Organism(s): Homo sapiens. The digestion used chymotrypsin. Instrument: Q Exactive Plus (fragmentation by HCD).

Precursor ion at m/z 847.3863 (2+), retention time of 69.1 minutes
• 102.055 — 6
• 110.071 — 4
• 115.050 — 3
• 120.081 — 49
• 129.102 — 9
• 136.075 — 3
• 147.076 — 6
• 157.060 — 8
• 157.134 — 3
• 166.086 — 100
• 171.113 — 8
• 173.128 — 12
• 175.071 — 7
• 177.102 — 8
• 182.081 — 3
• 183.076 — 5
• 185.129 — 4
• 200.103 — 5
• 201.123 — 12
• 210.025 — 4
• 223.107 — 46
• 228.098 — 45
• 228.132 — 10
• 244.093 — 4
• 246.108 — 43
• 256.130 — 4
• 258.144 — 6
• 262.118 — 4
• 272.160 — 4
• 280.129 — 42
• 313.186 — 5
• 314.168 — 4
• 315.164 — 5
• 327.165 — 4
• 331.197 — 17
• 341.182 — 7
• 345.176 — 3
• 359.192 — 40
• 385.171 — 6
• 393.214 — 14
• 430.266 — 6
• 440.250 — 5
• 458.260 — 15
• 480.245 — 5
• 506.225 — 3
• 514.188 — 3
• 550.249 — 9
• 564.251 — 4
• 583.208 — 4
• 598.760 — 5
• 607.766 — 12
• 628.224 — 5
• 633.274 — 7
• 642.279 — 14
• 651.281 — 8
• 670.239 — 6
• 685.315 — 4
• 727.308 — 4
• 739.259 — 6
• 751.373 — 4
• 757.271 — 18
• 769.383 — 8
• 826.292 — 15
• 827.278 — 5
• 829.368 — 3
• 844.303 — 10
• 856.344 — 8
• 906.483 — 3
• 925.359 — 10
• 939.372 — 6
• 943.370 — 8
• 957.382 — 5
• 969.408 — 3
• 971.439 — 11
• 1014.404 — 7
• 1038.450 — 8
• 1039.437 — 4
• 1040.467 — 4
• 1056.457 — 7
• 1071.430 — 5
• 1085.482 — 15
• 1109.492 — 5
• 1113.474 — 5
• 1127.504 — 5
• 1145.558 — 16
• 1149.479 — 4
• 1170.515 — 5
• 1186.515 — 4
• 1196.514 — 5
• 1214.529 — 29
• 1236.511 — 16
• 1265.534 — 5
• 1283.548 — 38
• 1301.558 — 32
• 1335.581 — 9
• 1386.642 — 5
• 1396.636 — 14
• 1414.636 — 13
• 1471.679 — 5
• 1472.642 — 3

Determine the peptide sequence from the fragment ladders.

At charge 2+, a precursor m/z of 847.3863 gives a neutral mass of 1692.758 Da.

With water plus a proton (19.018) as the starting point, the y ladder from the C-terminus reads:
y1 166.086: +147.068 = F
y2 223.107: +57.021 = G
y3 280.129: +57.022 = G
y4 393.214: +113.085 = L/I
y5 480.245: +87.031 = S
y? 1149.479: +669.234 = a stretch that the mass alone does not identify
y? 1236.511: +87.032 = S
y? 1335.581: +99.070 = V
Delta mass, final y ion to intact peptide (MH+): 358.18 = a stretch that the mass alone does not identify

b ladder as read from the N-terminus, with a proton (1.007) as the base:
b2 175.071: +174.064 = maybe S + S
b3 246.108: +71.037 = A
b4 359.192: +113.084 = L/I
b5 458.260: +99.068 = V
b? 769.383: +311.123 = a stretch that the mass alone does not identify
b? 971.439: +202.056 = a gap consistent with D + S
b? 1085.482: +114.043 = N
b? 1214.529: +129.047 = E
b? 1301.558: +87.029 = S
b? 1414.636: +113.078 = L/I
From the final b ion to the whole peptide (MH+ minus water): 261.12 = a gap consistent with F + N

b 769.383 plus y 1149.479 differs from the neutral mass plus two protons by 224.09 = a gap consistent with H + S

Partial sequence: [174.064]ALVS[224.09][202.056]NESLGGF. L = Leu or Ile.

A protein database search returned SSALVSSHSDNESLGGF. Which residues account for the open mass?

SS accounts for the 174.064 gap (calc. 174.064).
SH accounts for the 224.09 gap (calc. 224.091).
SD accounts for the 202.056 gap (calc. 202.059).
Peptide mass: 1692.759 Da (calculated).

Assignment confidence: 0.99
Peak assignments: {"166.09": "y1", "223.11": "y2", "280.13": "y3", "393.21": "y4", "480.25": "y5", "1149.48": "y11", "1236.51": "y12", "1335.58": "y13", "175.07": "b2", "246.11": "b3", "359.19": "b4", "458.26": "b5", "769.38": "b8", "971.44": "b10", "1085.48": "b11", "1214.53": "b12", "607.77": "b12 2+", "1301.56": "b13", "651.28": "b13 2+", "1414.64": "b14", "262.12": "y3-H2O", "157.06": "b2-H2O", "228.10": "b3-H2O", "341.18": "b4-H2O", "440.25": "b5-H2O", "751.37": "b8-H2O", "1196.51": "b12-H2O", "598.76": "b12-H2O 2+", "1283.55": "b13-H2O", "642.28": "b13-H2O 2+", "1396.64": "b14-H2O", "147.08": "a2", "331.20": "a4", "430.27": "a5", "1386.64": "a14", "115.05": "int. GG", "157.13": "int. AL-CO", "171.11": "int. LG", "173.13": "int. SL-CO", "185.13": "int. AL", "201.12": "int. SL", "228.13": "int. LGG", "244.09": "int. NE", "258.14": "int. SLG", "272.16": "int. SAL", "315.16": "int. SLGG", "102.06": "imm(E)", "110.07": "imm(H)", "120.08": "imm(F)"}